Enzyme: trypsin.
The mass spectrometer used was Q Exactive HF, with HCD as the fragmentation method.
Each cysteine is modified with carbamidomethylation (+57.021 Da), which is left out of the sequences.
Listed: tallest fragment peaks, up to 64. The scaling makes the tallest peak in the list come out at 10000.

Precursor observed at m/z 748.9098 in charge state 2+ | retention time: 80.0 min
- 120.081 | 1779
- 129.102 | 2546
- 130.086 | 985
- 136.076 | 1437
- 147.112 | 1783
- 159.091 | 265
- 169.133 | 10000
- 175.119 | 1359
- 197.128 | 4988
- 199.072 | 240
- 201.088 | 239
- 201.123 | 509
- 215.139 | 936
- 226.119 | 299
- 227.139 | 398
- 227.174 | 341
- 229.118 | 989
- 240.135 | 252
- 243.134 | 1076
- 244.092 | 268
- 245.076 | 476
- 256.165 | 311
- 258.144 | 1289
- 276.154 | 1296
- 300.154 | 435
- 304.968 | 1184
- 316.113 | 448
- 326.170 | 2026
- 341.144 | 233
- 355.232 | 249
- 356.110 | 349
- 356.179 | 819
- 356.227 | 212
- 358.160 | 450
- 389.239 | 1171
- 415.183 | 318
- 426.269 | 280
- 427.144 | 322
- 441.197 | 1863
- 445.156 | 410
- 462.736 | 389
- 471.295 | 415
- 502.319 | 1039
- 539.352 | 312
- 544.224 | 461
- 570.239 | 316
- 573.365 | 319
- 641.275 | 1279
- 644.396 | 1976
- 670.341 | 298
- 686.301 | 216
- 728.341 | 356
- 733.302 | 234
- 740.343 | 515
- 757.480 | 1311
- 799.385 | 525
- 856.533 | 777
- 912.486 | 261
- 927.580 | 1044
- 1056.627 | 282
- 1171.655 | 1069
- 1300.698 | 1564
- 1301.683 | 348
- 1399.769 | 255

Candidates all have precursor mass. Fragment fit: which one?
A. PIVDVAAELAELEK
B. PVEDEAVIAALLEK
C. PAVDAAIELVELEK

Answer: B

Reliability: 99%
Ion assignments:
- y1-H2O, 129.102
- y1-NH3, 130.086
- y1, 147.112
- a2, 169.133
- b2, 197.128
- int(EA), 201.088
- int(VE-CO), 201.123
- int(LE-CO), 215.139
- int(LL), 227.174
- int(VE), 229.118
- int(LE), 243.134
- int(ED), 245.076
- int(IAA), 256.165
- y2-H2O, 258.144
- y2, 276.154
- int(EAV), 300.154
- int(DEA), 316.113
- b3, 326.170
- int(AVIA), 355.232
- y3, 389.239
- int(DEAV), 415.183
- b4, 441.197
- int(EDEA), 445.156
- y4, 502.319
- b5, 570.239
- y5, 573.365
- b6, 641.275
- y6, 644.396
- b7, 740.343
- y7, 757.480
- y9, 927.580
- y10, 1056.627
- y11, 1171.655
- y12, 1300.698
- y13, 1399.769